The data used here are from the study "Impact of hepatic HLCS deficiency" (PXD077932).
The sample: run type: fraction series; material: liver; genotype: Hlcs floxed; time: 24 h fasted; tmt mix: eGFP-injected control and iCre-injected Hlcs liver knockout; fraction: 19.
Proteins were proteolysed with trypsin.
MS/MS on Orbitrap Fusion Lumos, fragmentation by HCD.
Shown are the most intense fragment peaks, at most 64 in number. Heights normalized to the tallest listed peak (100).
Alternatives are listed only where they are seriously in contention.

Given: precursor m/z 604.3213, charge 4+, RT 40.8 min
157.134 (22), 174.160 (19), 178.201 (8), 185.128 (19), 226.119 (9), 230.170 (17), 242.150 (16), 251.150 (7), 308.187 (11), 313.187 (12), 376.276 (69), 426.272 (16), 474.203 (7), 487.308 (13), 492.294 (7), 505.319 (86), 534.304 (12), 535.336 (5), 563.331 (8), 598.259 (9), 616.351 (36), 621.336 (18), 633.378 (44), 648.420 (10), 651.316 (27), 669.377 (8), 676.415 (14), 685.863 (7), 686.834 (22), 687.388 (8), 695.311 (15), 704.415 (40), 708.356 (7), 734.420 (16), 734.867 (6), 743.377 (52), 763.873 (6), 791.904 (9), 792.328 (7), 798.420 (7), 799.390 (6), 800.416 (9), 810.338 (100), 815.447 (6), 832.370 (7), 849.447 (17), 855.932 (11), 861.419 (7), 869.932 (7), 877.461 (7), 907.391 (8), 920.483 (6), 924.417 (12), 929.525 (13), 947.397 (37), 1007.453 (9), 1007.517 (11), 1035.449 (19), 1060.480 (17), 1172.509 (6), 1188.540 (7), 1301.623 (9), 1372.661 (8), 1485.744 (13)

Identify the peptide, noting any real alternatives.
LALQLHPDRNPDDPQAQEK(tmt) (98%)

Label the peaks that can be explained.
376.276 y1 | 505.319 y2 | 633.378 y3 | 704.415 y4 | 929.525 y6 | 869.932 y13++ | 185.128 b2 | 426.272 b4 | 676.415 b6 | 685.863 b12++ | 1485.744 b13 | 743.377 b13++ | 791.904 b14++ | 855.932 b15++ | 487.308 y2-H2O | 616.351 y3-NH3 | 308.187 y3-H2O++ | 687.388 y4-NH3 | 815.447 y5-NH3 | 861.419 y13-NH3++ | 734.867 b13-NH3++ | 157.134 a2 | 648.420 a6 | 226.119 internal PQ | 242.150 internal LQ | 251.150 internal LH | 313.187 internal ALQ | 492.294 internal LQLH | 695.311 internal PDRNPD | 230.170 whole tag

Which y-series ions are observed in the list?
y1, y2, y3, y4, y6 and y13.